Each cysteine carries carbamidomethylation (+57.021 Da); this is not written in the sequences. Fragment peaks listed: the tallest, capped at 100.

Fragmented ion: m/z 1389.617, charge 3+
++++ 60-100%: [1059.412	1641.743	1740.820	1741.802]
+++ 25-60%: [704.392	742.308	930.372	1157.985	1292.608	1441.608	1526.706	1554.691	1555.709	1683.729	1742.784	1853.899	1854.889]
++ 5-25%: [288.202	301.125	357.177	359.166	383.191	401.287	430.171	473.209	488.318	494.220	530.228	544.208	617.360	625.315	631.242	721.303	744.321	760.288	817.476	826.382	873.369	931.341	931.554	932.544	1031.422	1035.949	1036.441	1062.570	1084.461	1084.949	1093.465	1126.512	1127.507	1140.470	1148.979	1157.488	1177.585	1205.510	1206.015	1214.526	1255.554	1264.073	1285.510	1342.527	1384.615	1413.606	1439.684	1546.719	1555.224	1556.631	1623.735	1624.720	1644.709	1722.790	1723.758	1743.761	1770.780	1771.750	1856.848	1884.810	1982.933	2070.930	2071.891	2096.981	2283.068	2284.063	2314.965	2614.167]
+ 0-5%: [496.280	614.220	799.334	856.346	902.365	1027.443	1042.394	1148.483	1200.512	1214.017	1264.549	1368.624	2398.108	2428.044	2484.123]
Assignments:
ion	m/z
b10	1059.412
y14	1641.743
y15	1740.820
y13	1526.706
b7	742.308
b14	1441.608
y6	704.392
b15	1554.691
y11	1292.608
y16 M+1	1854.889
b21²⁺ M+1	1157.985
b9	930.372
y16	1853.899
b16	1683.729
y12	1439.684
y10	1177.585
y4	488.318
b12	1285.510
y9	1062.570
b21²⁺	1157.488
y7	817.476
y18	2096.981
b18	1884.810
y17	1982.933
b21-NH3²⁺	1148.979
y5	617.360
b22²⁺ M+1	1214.526
b22-NH3²⁺ M+1	1206.015
b4	473.209
y2	288.202
a10	1031.422
y14-NH3	1624.720
y19 M+1	2284.063
int(PEGV)	383.191
b19²⁺	1035.949
b5	530.228
b17	1770.780
a14	1413.606
b14²⁺	721.303
b13	1342.527
int(PEGVIE)	625.315
b3	359.166
int(NEI)	357.177
b22-NH3²⁺	1205.510
y14-H2O	1623.735
y15-NH3	1723.758
y15-H2O	1722.790
y3	401.287
int(WNE)	430.171
y19	2283.068
b20-NH3²⁺	1084.461
b10-NH3	1042.394
b22²⁺	1214.017
y21	2484.123
b19-NH3²⁺	1027.443
b21-H2O²⁺	1148.483
b8	799.334
Candidate: SRDNGPDGMEPEGVIESNWNEIVDSFDDMNLSESLLR (prob. 99%)
Modifications: none
Elemental formula: C174H268N48O67S2
Theoretical neutral mass: 4165.8481 Da
Cleavages seen: 30 of 36
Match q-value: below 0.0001
Precursor neutral mass: 4165.829 Da
Residues the ladder does not order: S1-D3, P6-D7, P11-E12, M29-N30, L36-R37

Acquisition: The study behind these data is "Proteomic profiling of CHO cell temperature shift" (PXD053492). Sample origin: Cricetulus griseus. Sample details: strain: CHO-K1 (monoclonal antibody producing); material: cells; medium: SFM-II; treatment: temperature shift to 31 °C. Digest: trypsin. Spectra were recorded on Orbitrap Eclipse using HCD fragmentation.